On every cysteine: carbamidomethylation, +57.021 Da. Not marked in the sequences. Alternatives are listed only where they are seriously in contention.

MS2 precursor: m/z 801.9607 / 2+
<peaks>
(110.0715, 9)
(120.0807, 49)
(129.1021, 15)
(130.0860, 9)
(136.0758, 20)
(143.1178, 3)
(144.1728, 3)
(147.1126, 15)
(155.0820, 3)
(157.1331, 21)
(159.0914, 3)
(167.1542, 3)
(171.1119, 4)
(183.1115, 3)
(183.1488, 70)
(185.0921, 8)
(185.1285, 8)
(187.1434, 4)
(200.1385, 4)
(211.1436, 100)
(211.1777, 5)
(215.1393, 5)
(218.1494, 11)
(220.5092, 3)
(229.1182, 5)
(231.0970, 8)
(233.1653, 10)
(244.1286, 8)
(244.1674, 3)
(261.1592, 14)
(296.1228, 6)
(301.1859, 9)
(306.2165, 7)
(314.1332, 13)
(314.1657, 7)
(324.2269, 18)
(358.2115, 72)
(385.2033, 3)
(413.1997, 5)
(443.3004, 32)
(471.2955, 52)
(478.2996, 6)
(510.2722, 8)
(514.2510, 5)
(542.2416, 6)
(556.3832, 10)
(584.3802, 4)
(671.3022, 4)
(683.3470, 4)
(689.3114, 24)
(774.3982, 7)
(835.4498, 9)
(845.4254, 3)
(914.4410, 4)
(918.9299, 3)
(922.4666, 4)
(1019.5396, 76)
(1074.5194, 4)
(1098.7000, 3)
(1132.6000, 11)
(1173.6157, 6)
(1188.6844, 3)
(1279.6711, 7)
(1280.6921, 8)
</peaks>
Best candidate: LPIFLPSEVEFIAK - high
Modifications: none
Monoisotopic mass: 1601.9069 Da
Backbone bonds with an ion: 8 of 13
Order taken from the database: L1-P2, P6-S7, E8-E10, F11-I12
Fragment ions: 147.1126 y(1); 218.1494 y(2); 478.2996 y(4); 835.4498 y(7); 1019.5396 y(9); 510.2722 y(9)++; 211.1436 b(2); 324.2269 b(3); 471.2955 b(4); 584.3802 b(5); 129.1021 y(1)-H2O; 130.0860 y(1)-NH3; 200.1385 y(2)-H2O; 306.2165 b(3)-H2O; 183.1488 a(2); 443.3004 a(4); 556.3832 a(5); 157.1331 int IA-CO; 185.0921 int PS; 185.1285 int IA; 229.1182 int EV; 233.1653 int IF-CO; 261.1592 int IF; 296.1228 int PSE-H2O; 314.1332 int PSE; 358.2115 int PIF; 413.1997 int PSEV; 542.2416 int PSEVE; 689.3114 int PSEVEF; 120.0807 F immonium

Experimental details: Peptides were produced with trypsin as the protease. Instrument of acquisition: Q Exactive. The software merged each recognised isotope cluster into one peak at charge 1.